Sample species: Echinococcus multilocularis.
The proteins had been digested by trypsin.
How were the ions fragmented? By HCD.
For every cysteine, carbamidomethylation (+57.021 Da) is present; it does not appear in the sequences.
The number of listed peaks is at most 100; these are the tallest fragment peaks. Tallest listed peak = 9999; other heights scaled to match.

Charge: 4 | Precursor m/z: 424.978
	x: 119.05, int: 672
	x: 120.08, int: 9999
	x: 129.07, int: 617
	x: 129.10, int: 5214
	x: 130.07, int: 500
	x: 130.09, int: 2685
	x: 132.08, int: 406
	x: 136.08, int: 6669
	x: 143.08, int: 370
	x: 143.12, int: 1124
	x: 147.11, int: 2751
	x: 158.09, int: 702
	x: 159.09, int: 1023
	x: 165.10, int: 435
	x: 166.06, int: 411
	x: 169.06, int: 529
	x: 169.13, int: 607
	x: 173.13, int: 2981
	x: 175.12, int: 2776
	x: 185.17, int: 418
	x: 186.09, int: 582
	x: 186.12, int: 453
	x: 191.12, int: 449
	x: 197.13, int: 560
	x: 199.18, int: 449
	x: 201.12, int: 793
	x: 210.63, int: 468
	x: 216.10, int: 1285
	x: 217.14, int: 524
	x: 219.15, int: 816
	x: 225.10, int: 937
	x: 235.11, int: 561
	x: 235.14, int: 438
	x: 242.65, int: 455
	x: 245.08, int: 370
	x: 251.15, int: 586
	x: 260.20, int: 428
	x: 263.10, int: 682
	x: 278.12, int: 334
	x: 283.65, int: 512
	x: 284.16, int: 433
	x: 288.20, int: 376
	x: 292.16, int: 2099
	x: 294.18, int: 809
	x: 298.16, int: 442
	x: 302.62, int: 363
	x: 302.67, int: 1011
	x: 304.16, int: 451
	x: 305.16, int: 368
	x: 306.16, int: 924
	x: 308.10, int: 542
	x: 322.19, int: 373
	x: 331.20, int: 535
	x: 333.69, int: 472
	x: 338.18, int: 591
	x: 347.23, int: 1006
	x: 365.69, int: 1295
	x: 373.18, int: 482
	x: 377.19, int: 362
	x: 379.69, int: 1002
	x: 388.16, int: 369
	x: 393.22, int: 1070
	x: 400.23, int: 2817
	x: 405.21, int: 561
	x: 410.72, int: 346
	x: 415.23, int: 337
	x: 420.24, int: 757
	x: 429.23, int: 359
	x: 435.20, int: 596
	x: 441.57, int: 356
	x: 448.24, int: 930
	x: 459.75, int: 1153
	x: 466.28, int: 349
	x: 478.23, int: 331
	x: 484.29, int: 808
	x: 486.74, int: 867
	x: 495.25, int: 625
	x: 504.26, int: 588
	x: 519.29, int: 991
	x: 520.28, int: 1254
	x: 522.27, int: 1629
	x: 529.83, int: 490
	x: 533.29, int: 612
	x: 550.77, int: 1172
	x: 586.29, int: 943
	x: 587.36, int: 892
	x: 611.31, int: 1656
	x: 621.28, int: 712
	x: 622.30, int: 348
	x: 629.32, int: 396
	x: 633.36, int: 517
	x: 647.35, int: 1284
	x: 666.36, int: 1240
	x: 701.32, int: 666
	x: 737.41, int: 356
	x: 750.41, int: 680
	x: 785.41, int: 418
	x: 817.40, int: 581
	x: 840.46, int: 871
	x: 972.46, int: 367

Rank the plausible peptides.
YGRPHFVDQLHSLK
Confidence in the match: very strong

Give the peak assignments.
[(120.08, "immonium F"), (129.10, "y1-H2O"), (130.09, "y1-NH3"), (136.08, "immonium Y"), (147.11, "y1"), (242.65, "y4++"), (260.20, "y2"), (306.16, "b5++"), (338.18, "int LHS"), (347.23, "y3"), (377.19, "b3"), (379.69, "b6++"), (405.21, "b10+++"), (429.23, "b7++"), (448.24, "int GRPH"), (466.28, "y4-H2O"), (478.23, "b8-NH3++"), (484.29, "y4"), (486.74, "b8++"), (550.77, "b9++"), (611.31, "b5"), (840.46, "y7"), (972.46, "b8")]

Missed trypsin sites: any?
No.

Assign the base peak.
m/z 120.08 represents immonium F, namely the immonium ion of phenylalanine.

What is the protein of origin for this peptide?
Methionine aminopeptidase (EmuJ_000923200, A0A068Y9T0), residues 392 to 405.